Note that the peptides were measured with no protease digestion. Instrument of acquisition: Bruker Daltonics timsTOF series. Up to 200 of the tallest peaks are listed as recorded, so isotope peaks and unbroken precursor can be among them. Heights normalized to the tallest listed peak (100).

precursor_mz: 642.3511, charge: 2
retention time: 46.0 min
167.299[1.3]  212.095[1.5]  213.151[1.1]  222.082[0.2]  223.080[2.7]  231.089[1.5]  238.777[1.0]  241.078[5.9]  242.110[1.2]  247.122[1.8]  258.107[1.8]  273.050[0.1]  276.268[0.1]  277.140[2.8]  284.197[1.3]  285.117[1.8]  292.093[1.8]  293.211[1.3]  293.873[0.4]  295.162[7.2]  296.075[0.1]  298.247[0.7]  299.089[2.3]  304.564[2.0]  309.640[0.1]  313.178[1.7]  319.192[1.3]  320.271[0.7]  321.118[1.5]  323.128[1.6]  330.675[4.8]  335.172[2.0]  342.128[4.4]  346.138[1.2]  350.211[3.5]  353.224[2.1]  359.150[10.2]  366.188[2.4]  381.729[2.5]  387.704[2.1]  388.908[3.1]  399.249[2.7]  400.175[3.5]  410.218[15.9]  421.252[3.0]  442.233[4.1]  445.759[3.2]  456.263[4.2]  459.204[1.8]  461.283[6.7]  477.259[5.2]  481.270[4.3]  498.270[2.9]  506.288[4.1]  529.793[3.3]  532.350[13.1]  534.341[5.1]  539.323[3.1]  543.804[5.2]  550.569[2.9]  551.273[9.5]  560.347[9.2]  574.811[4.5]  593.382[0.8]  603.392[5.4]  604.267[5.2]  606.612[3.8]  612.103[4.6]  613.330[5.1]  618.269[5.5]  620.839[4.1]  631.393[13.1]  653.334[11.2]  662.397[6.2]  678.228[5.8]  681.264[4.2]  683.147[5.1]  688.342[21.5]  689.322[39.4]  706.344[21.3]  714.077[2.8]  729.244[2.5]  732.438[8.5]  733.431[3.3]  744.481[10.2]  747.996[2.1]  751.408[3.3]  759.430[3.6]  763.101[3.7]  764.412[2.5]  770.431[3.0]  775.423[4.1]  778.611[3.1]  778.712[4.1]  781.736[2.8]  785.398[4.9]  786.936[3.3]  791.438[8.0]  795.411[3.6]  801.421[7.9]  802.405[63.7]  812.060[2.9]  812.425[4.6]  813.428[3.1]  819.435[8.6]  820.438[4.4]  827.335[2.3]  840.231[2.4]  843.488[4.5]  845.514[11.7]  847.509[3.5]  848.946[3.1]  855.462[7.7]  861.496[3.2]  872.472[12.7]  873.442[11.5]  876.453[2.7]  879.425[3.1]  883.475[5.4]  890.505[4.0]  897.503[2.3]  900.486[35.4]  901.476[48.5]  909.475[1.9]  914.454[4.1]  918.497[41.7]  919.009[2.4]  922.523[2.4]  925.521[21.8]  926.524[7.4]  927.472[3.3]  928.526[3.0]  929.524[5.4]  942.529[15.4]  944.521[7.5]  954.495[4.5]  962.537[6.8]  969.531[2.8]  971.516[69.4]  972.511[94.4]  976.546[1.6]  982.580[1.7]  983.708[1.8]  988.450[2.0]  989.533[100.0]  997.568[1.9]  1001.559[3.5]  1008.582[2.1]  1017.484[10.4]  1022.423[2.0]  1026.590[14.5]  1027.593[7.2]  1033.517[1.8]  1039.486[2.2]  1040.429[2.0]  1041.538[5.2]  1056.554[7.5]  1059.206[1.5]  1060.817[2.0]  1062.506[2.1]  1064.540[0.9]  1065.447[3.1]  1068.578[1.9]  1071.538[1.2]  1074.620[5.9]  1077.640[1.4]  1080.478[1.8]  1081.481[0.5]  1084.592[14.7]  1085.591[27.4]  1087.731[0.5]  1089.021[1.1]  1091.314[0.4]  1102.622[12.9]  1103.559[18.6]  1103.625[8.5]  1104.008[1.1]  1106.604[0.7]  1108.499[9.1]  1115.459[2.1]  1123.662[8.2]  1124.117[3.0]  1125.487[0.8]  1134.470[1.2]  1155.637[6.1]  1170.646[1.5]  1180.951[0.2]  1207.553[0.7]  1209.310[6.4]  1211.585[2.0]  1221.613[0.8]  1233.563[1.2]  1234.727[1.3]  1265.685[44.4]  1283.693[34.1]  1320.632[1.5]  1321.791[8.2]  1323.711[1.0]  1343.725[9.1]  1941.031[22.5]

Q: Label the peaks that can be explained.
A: y(2) +LY = 295.162 | y(9) = 1026.590 | y(10) +E = 1155.637 | b(2) +QE = 258.107 | b(3) +T = 359.150 | b(6) +PLH = 706.344 | b(7) +L = 819.435 | b(7)(2+) = 410.218 | b(8) +V = 918.497 | b(9) +A = 989.533 | b(10) +L = 1102.622 | y(9)-H2O = 1008.582 | b(2)-NH3 = 241.078 | b(3)-NH3 = 342.128 | b(5)-H2O = 551.273 | b(6)-H2O = 688.342 | b(6)-NH3 = 689.322 | b(7)-H2O = 801.421 | b(7)-NH3 = 802.405 | b(8)-H2O = 900.486 | b(8)-NH3 = 901.476 | b(9)-H2O = 971.516 | b(9)-NH3 = 972.511 | b(10)-H2O = 1084.592 | b(10)-NH3 = 1085.591 | a(7) = 791.438 | a(8) = 890.505 | a(10) = 1074.620 | precursor = 1283.693 | internal LVA = 284.197 | internal HLV = 350.211 | internal HLVA = 421.252 | internal PLHL = 461.283 | internal PLHLV = 560.347 | internal PLHLVA = 631.393 | b(7) M+1 = 820.438 | y(9) M+1 = 1027.593 | b(10) M+1 = 1103.625

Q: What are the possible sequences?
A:
* QETPLHLVALY (very high, 99%)

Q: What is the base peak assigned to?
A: That's b(9) at m/z 989.533, in other words the first 9 residues (QETPLHLVA), charge 1+.

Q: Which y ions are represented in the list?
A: y2, y9 and y10.

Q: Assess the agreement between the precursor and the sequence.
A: A theoretical m/z of 642.3533 puts the error at -3.5 ppm.

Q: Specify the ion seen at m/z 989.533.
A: m/z 989.533 is due to b(9), that is, the first 9 residues (QETPLHLVA), charge 1+.